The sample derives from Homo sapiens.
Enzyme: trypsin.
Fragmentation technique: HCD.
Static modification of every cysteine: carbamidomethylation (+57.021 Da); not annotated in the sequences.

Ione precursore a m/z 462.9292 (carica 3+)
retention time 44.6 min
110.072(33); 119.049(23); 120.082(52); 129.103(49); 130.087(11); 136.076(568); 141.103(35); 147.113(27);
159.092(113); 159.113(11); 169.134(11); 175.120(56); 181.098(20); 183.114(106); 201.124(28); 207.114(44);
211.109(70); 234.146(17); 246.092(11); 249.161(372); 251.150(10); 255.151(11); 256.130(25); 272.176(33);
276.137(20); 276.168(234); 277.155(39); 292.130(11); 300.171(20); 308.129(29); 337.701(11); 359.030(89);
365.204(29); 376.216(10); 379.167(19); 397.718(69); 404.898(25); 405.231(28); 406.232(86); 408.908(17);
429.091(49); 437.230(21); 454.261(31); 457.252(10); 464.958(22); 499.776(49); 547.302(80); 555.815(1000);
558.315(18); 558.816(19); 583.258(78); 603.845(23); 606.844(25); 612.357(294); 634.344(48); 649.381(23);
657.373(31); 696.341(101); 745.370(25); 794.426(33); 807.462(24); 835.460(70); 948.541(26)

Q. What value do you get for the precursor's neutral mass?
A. 1385.766 Da, calculated as (m/z − 1.00728) × 3.

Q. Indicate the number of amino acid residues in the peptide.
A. It has 10 residues.

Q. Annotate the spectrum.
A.
175.120 y1
276.168 y2
337.701 y5 2+
406.232 y6 2+
555.815 y8 2+
612.357 y9 2+
277.155 b2
657.373 y5-NH3
794.426 y6-NH3
397.718 y6-NH3 2+
454.261 y7-NH3 2+
603.845 y9-NH3 2+
558.315 b4-H2O
547.302 b8-H2O 2+
249.161 a2
457.252 precursor-NH3 3+
251.150 internal-LH
272.176 internal-LW-CO
300.171 internal-LW
437.230 internal-WLH
110.072 H immonium
136.076 Y immonium
159.092 W immonium

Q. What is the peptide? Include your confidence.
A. YLWLHLRETR - firm, 99%